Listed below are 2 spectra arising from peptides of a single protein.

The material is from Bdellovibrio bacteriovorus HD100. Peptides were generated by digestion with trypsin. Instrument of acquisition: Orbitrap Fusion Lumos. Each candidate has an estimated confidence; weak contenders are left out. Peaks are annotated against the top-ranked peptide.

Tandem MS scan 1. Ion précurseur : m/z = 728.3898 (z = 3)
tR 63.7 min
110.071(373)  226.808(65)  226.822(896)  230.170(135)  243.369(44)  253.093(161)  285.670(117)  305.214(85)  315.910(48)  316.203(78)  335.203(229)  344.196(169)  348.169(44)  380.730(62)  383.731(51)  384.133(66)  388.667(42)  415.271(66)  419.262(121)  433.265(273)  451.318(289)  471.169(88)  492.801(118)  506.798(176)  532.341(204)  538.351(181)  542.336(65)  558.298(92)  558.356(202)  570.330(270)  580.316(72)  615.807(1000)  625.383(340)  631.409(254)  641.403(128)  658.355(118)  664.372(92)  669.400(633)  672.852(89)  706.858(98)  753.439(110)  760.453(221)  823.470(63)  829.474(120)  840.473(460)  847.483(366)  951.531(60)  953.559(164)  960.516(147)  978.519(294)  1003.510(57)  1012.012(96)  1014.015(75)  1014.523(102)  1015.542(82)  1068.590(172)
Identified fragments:
ion	m/z
y1	451.318
y2	538.351
y3	625.383
y4	753.439
y5	840.473
y6	953.559
y7	1068.590
b1	419.262
b2	532.341
b3	631.409
b4	760.453
b5	847.483
b6	978.519
b7(2+)	558.298
b8(2+)	615.807
b5-H2O	829.474
b6-H2O	960.516
b10-H2O(2+)	706.858
internal HD	253.093
internal MHD	384.133
internal SMHD	471.169
H immonium	110.071
intact tag	305.214
ID: (+304.21)-NLVESMHDISQSSK(+304.21)
Conf.: 99%

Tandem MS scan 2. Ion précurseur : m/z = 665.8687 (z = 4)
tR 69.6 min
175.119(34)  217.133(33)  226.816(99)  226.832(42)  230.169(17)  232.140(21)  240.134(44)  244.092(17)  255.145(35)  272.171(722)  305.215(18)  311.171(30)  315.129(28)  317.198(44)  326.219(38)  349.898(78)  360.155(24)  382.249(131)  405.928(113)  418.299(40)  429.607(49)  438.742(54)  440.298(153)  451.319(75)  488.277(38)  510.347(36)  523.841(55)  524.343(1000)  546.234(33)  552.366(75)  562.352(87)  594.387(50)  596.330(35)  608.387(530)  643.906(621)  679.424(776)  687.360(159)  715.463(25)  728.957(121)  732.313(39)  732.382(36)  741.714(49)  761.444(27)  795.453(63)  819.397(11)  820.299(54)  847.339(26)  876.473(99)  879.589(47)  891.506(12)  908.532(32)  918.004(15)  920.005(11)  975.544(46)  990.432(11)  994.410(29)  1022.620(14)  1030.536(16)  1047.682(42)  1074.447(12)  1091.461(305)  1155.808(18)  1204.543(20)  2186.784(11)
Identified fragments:
ion	m/z
y1	175.119
y2	272.171
y6	732.313
y7	847.339
y8	994.410
y9	1091.461
y9(2+)	546.234
y10	1204.543
b3	879.589
b3(2+)	440.298
b5	1047.682
b5(2+)	524.343
b7(2+)	608.387
b8(2+)	643.906
b9(2+)	679.424
b10(2+)	728.957
y2-NH3	255.145
internal AAP	240.134
internal AAPA	311.171
internal PFD	360.155
intact tag	305.215
ID: (+304.21)-K(+304.21)AAPAPAAAVIPFDTDEDPR
Conf.: 99%
Looks chimeric with: (+304.21)-ASVAQNVILNETK(+304.21)/3 at m/z 665.73, with y1 451.319, y2 552.366, b3 562.352, b5 761.444, y4 795.453, y5 908.532

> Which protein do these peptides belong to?
Chemotaxis protein (Bd0663, Q6MQ24).

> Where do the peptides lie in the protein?
NLVESMHDISQSSK (307-320), KAAPAPAAAVIPFDTDEDPR (521-540).

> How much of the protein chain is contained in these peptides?
The covered part amounts to 34 of 549 residues (6%).